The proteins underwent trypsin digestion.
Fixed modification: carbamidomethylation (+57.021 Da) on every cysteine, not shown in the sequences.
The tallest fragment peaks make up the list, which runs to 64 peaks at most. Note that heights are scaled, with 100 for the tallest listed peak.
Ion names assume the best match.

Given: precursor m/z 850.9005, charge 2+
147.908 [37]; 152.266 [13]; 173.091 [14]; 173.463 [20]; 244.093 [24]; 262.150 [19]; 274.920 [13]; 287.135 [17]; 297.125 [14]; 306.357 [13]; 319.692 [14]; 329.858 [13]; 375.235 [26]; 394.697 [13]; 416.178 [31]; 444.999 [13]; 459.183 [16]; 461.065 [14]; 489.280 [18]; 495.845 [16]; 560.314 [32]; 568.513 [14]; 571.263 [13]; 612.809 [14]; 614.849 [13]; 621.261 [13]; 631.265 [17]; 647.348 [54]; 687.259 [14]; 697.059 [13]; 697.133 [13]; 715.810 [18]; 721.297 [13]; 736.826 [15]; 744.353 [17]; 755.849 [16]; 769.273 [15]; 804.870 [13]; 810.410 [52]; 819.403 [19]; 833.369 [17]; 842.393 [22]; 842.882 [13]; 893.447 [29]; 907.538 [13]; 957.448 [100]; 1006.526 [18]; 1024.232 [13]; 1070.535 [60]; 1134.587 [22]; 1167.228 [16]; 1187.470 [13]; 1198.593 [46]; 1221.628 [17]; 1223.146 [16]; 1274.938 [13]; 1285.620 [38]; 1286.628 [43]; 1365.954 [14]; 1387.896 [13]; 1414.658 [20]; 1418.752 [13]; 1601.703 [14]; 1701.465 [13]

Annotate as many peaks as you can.
957.448 [y8] | 1070.535 [y9] | 647.348 [y6] | 810.410 [y7] | 1198.593 [y10] | 1286.628 [y11 isotope] | 1285.620 [y11] | 560.314 [y5] | 416.178 [b4] | 893.447 [y8-CH4SO] | 375.235 [y3] | 244.093 [int. NE] | 1134.587 [y10-CH4SO] | 842.393 [p-NH3(2+)] | 1414.658 [y12] | 262.150 [y2] | 1006.526 [y9-CH4SO] | 489.280 [y4] | 631.265 [b6] | 1221.628 [y11-CH4SO] | 744.353 [b7] | 287.135 [b3] | 755.849 [y13-H2O(2+)] | 459.183 [int. NESQ] | 173.091 [b2]

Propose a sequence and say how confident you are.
{"TANESQIM(ox)YSANLSR": "99%"}

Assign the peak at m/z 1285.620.
m/z 1285.620 corresponds to y11, i.e. the last 11 residues (SQIMYSANLSR), charge 1+.

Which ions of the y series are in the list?
y2, y3, y4, y5, y6, y7, y8, y9, y10, y11 and y12.